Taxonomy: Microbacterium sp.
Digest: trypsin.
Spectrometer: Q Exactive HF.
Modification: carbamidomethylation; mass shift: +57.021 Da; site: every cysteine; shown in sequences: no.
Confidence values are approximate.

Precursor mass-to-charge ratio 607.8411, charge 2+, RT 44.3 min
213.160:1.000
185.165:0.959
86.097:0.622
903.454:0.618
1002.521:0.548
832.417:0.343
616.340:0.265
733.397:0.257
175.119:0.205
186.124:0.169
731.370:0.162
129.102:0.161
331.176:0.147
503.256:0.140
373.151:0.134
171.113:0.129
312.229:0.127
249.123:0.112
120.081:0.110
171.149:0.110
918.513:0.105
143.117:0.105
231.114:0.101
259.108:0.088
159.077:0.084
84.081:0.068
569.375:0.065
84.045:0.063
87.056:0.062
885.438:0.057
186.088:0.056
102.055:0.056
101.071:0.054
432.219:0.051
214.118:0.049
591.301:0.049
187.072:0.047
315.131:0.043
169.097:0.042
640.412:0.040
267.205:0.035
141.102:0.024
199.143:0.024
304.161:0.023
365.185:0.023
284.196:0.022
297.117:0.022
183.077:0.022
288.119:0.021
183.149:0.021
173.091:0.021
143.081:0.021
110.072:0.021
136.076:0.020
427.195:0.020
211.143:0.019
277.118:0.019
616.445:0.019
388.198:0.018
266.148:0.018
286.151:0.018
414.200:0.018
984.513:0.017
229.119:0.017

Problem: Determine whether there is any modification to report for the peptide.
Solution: No, none to report.

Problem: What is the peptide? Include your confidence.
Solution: VLVATDLAQER 99%

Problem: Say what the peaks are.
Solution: imm. E-H2O (84.045), imm. L/I (86.097), imm. Q (101.071), imm. E (102.055), int. VA-CO (143.117), int. VA (171.113), int. AT (173.091), y1 (175.119), a2 (185.165), b2 (213.160), int. DL (229.119), int. LVA (284.196), y2-H2O (286.151), int. ATD (288.119), y2 (304.161), b3 (312.229), y3 (432.219), y4 (503.256), y5 (616.340), y6 (731.370), y7 (832.417), y8-H2O (885.438), y8 (903.454), y9-H2O (984.513), y9 (1002.521)

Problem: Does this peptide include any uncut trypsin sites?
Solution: No, none.

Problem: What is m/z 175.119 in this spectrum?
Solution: m/z 175.119 is due to y1, that is, the last residue (R), charge 1+.